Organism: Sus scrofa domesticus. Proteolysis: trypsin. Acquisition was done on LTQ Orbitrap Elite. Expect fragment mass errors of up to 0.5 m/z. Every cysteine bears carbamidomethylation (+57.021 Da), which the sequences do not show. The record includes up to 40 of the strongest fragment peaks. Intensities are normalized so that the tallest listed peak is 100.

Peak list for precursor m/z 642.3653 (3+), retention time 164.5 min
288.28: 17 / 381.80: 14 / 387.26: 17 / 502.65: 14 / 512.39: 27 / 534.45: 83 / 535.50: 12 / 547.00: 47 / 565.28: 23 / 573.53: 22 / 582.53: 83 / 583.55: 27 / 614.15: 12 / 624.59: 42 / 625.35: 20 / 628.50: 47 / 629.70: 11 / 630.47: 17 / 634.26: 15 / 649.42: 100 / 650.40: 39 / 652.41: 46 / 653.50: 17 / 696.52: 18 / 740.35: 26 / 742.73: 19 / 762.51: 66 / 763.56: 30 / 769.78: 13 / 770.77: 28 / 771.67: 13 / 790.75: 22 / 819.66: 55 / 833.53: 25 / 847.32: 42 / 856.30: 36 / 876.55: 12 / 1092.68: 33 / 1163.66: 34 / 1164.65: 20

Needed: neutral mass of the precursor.
1924.074 Da = 3 × (m/z − 1.00728).

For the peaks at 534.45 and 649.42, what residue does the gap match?
The gap amounts to 114.97; the matching residue is aspartate (D) at residue mass 115.03.

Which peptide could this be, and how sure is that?
1. TLLGGPIPNTGAALDFVLR (99%)

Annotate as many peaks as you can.
y2 = 288.28; y3 = 387.26; y4 = 534.45; y5 = 649.42; y6 = 762.51; y6²⁺ = 381.80; y7 = 833.53; y14²⁺ = 742.73; y15²⁺ = 770.77; y17²⁺ = 856.30; b7 = 652.41; b12 = 1092.68; b12²⁺ = 547.00; b13 = 1163.66; b13²⁺ = 582.53; b15²⁺ = 696.52; b16²⁺ = 769.78; b17²⁺ = 819.66; b13-H2O²⁺ = 573.53; y4 iso1 = 535.50; y5 iso1 = 650.40; b7 iso1 = 653.50; y6 iso1 = 763.56; b13 iso1 = 1164.65

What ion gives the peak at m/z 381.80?
The ion at m/z 381.80 is y6²⁺, corresponding to the last 6 residues (LDFVLR), charge 2+.

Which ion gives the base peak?
Peak at m/z 649.42, assigned y5: the last 5 residues (DFVLR), charge 1+.

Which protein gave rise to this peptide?
Collagen alpha-3(VI) chain (COL6A3, A0A8D0XST9), residues 1098 to 1116; the same sequence is also encoded elsewhere (other genes: 97).

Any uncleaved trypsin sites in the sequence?
Missed cleavages: none.